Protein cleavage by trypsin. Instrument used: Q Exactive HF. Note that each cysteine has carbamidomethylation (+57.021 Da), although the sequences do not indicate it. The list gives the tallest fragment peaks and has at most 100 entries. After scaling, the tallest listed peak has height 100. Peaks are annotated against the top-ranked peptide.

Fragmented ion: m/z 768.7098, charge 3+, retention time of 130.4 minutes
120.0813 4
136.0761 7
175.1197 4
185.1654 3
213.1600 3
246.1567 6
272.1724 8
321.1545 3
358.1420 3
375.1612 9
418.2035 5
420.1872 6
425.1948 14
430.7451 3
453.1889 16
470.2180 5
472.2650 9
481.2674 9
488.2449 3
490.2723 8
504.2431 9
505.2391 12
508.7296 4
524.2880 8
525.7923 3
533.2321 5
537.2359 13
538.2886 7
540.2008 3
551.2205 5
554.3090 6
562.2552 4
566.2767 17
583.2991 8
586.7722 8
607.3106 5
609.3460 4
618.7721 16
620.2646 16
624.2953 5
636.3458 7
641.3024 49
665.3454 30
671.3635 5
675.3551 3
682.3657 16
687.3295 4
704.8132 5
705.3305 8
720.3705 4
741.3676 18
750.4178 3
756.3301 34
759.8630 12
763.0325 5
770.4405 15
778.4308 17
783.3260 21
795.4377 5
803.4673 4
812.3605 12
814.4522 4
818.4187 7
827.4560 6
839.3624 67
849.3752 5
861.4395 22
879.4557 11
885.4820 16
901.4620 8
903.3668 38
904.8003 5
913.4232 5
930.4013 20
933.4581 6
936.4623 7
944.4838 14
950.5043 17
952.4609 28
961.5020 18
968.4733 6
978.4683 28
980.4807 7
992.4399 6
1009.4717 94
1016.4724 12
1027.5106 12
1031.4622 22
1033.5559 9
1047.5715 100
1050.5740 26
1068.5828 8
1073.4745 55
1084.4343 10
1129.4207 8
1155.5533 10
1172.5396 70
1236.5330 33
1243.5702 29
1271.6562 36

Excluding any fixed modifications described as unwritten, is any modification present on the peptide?
Yes, the peptide is modified: oxidation on M14.

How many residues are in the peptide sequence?
A total of 20 residues.

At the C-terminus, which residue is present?
R (arginine).

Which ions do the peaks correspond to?
175.1197  y1 +R
246.1567  y2 +A
504.2431  y4 +EE
641.3024  y5 +H
321.1545  y5^2+
756.3301  y6 +D
903.3668  y7 +M[Oxidation]
508.7296  y8^2+ +I
1073.4745  y9 +G
537.2359  y9^2+
1236.5330  y10 +Y
618.7721  y10^2+
704.8132  y12^2+ +TA
470.2180  b4
583.2991  b5 +L
682.3657  b6 +V
1068.5828  b10
839.3624  y7-CH4SO
1009.4717  y9-CH4SO
505.2391  y9-CH4SO^2+
1172.5396  y10-CH4SO
586.7722  y10-CH4SO^2+
1243.5702  y11-CH4SO
453.1889  b4-NH3
566.2767  b5-NH3
665.3454  b6-NH3
778.4308  b7-NH3
490.2723  b9-H2O^2+
1050.5740  b10-H2O
525.7923  b10-H2O^2+
1271.6562  b12-NH3
763.0325  parent-NH3^3+
120.0813  imm F
136.0761  imm Y

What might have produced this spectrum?
QFGHLVLTTAYGIM[Oxidation]DHEEAR, probability 0.99

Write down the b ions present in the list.
b4, b5, b6 and b10.